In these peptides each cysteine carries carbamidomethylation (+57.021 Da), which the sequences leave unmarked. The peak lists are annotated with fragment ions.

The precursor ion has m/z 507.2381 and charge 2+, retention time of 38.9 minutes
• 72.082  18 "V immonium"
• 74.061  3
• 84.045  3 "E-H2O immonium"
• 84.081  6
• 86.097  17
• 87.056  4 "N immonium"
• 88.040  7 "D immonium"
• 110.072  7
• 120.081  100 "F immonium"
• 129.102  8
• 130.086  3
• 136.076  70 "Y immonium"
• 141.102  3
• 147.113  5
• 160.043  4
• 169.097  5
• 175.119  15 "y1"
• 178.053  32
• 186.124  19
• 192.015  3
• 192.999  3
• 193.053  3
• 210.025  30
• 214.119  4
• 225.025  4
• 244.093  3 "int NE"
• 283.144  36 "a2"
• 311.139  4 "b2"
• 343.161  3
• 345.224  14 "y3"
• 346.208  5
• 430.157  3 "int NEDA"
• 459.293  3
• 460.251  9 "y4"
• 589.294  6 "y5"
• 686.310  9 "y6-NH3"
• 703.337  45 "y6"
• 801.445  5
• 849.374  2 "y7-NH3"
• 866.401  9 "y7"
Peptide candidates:
  FYNEDAVR (99%)
PTMs: none
Formula: C45H64N12O15
Share of listed intensity explained: 67%
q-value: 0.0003
Precursor neutral mass: 1012.462 Da

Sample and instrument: Digestion protease: trypsin. The experiment used Q Exactive as its mass spectrometer.